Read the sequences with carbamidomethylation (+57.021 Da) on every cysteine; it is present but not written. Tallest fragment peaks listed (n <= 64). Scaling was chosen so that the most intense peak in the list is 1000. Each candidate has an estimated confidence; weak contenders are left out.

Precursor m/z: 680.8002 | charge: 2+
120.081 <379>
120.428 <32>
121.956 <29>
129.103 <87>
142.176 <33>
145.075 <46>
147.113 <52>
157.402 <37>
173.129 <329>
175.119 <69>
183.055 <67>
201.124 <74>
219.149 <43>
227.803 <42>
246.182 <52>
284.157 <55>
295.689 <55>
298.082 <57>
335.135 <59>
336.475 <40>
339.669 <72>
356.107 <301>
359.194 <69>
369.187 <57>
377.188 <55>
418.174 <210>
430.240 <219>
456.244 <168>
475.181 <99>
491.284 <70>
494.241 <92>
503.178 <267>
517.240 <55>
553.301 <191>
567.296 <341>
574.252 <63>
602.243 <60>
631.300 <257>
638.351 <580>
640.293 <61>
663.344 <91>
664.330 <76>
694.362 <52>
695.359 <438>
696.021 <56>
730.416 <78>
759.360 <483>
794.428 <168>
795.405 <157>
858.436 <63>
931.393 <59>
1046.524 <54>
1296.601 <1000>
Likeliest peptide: (-17.03)-QDEFVQHM(+15.99)TAR - 0.99
PTMs: cyclisation to pyroglutamate on the N-terminus and oxidation on M8 | Monoisotopic mass: 1359.5877 Da | Precursor mass error: -1.4 ppm | Intensity explained: 38% | Backbone bonds with an ion: 6 of 10 | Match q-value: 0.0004 | Order not fixed by the main ion series: Q1-E3, M8-A10
Labelled peaks:
120.081 <379> imm F
120.428 <32> n/a
121.956 <29> n/a
129.103 <87> n/a
142.176 <33> n/a
145.075 <46> n/a
147.113 <52> n/a
157.402 <37> n/a
173.129 <329> n/a
175.119 <69> y1
183.055 <67> n/a
201.124 <74> n/a
219.149 <43> n/a
227.803 <42> n/a
246.182 <52> n/a
284.157 <55> n/a
295.689 <55> n/a
298.082 <57> n/a
335.135 <59> n/a
336.475 <40> n/a
339.669 <72> n/a
356.107 <301> b3
359.194 <69> n/a
369.187 <57> n/a
377.188 <55> n/a
418.174 <210> n/a
430.240 <219> y4-CH4SO
456.244 <168> n/a
475.181 <99> a4
491.284 <70> n/a
494.241 <92> y4
503.178 <267> b4
517.240 <55> n/a
553.301 <191> n/a
567.296 <341> n/a
574.252 <63> a5
602.243 <60> b5
631.300 <257> y5
638.351 <580> n/a
640.293 <61> n/a
663.344 <91> n/a
664.330 <76> n/a
694.362 <52> n/a
695.359 <438> y6-CH4SO
696.021 <56> n/a
730.416 <78> n/a
759.360 <483> y6
794.428 <168> y7-CH4SO
795.405 <157> n/a
858.436 <63> y7
931.393 <59> n/a
1046.524 <54> n/a
1296.601 <1000> n/a

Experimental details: The study's record names Spodoptera frugiperda and Trichoplusia ni. Sample details: strain: High Five; material: cells; extract: tryptic peptides, high pH reversed-phase prefractionated; method: MaxQuant Andromeda peak list, HCD FTMS. The protease used was trypsin. These are deconvoluted peaks, so an ion of higher charge, the precursor included, can appear at its 1+ m/z.